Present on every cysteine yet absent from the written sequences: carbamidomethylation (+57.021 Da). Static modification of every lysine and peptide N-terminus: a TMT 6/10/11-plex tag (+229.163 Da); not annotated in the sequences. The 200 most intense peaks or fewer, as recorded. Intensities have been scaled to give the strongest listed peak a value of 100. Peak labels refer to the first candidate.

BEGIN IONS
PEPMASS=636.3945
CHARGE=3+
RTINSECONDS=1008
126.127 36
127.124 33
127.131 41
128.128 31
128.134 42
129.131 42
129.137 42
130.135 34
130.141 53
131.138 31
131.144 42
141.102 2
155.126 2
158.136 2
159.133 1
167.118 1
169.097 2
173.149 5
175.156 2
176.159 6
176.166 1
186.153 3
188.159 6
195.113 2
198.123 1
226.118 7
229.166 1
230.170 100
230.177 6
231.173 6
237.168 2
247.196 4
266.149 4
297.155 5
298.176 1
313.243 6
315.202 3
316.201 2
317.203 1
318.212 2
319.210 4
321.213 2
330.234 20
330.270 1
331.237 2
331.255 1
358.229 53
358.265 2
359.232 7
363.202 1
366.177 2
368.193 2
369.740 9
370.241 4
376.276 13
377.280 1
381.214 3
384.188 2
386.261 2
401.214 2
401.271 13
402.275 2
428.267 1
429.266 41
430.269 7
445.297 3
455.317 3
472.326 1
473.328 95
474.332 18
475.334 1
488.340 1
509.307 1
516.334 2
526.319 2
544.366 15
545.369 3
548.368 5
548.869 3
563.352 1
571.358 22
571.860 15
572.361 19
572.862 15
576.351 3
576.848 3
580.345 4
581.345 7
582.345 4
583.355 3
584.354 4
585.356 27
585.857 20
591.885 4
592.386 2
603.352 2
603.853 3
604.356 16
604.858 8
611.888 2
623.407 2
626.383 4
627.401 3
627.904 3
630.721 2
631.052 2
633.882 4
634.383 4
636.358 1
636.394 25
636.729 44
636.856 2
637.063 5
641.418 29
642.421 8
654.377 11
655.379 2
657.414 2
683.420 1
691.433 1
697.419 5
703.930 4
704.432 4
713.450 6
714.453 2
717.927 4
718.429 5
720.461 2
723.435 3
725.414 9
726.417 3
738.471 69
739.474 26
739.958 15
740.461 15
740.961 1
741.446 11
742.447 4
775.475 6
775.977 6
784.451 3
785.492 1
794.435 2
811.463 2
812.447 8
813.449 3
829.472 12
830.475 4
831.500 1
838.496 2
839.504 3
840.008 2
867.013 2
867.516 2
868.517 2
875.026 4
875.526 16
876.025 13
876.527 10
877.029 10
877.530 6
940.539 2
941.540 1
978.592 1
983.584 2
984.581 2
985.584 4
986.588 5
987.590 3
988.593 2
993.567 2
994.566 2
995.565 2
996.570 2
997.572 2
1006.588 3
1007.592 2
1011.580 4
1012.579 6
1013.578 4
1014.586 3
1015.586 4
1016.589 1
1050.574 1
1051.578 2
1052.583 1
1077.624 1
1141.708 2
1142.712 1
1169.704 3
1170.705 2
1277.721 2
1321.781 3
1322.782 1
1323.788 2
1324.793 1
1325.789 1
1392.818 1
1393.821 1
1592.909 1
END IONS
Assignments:
- 376.276: y(1) +K
- 473.328: y(2) +P
- 237.168: y(2) 2+
- 544.366: y(3) +A
- 641.418: y(4) +P
- 321.213: y(4) 2+
- 738.471: y(5) +P
- 369.740: y(5) 2+
- 548.368: y(6) 2+ +K
- 591.885: y(7) 2+ +S
- 627.401: y(8) 2+ +A
- 691.433: y(9) 2+ +Q
- 739.958: y(10) 2+ +P
- 775.475: y(11) 2+ +A
- 358.229: b(1) +Q
- 429.266: b(2) +A
- 526.319: b(3) +P
- 654.377: b(4) +Q
- 725.414: b(5) +A
- 812.447: b(6) +S
- 1169.704: b(7) +K
- 585.356: b(7) 2+
- 633.882: b(8) 2+ +P
- 717.927: b(10) 2+ +PA
- 358.265: y(1)-H2O
- 455.317: y(2)-H2O
- 623.407: y(4)-H2O
- 794.435: b(6)-H2O
- 576.351: b(7)-H2O 2+
- 330.234: a(1)
- 401.271: a(2)
- 626.383: a(4)
- 697.419: a(5)
- 784.451: a(6)
- 1141.708: a(7)
- 630.721: precursor-NH3 3+
- 636.394: precursor 3+
- 141.102: internal-AP-CO
- 167.118: internal-PP-CO
- 169.097: internal-AP
- 195.113: internal-PP
- 198.123: internal-PQ-CO
- 226.118: internal-PQ
- 266.149: internal-PPA
- 297.155: internal-APQ
- 363.202: internal-PPAP
- 368.193: internal-APQA
- 384.188: internal-PQAS
- 445.297: internal-SK
- 516.334: internal-ASK
- 741.446: internal-PQASK
- 838.496: internal-PQASKP
- 230.170: tag ion
- 126.127: reporter
- 127.124: reporter
- 127.131: reporter
- 128.128: reporter
- 128.134: reporter
- 129.131: reporter
- 129.137: reporter
- 130.135: reporter
- 130.141: reporter
- 131.138: reporter
- 131.144: reporter
- 231.173: tag ion isotope
- 331.237: a(1) isotope
- 359.232: b(1) isotope
- 370.241: y(5) 2+ isotope
- 377.280: y(1) isotope
- 402.275: a(2) isotope
- 430.269: b(2) isotope
- 474.332: y(2) isotope
- 475.334: y(2) 2nd isotope
- 545.369: y(3) isotope
- 548.869: y(6) 2+ isotope
- 576.848: b(7)-H2O 2+ isotope
- 585.857: b(7) 2+ isotope
- 592.386: y(7) 2+ isotope
- 627.904: y(8) 2+ isotope
- 631.052: precursor-NH3 3+ isotope
- 634.383: b(8) 2+ isotope
- 636.729: precursor 3+ isotope
- 637.063: precursor 3+ 2nd isotope
- 642.421: y(4) isotope
- 655.379: b(4) isotope
- 718.429: b(10) 2+ isotope
- 726.417: b(5) isotope
- 739.474: y(5) isotope
- 740.461: y(10) 2+ isotope
- 740.961: y(10) 2+ 2nd isotope
- 742.447: internal-PQASK isotope
- 775.977: y(11) 2+ isotope
- 813.449: b(6) isotope
- 1142.712: a(7) isotope
- 1170.705: b(7) isotope
Putative peptide: QAPQASKPPAPK [99%]
Modifications: only the fixed ones; Elemental formula: C78[13C]12H150N19[15N]3O22; Precursor error: +0.4 ppm; Explained intensity: 76%; Backbone bonds with an ion: 11 of 11; Protein: Oxidation resistance protein 1 (Oxr1, A0A8I6A1T7); Location: 48-59; Precursor neutral mass: 1906.162 Da

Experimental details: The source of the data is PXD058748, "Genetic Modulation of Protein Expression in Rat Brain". Species of origin: Rattus norvegicus. Sample details: material: whole brain. The peptides come from proteins digested with trypsin. The peptide ions were fragmented by HCD; the mass spectrometer was Orbitrap Fusion.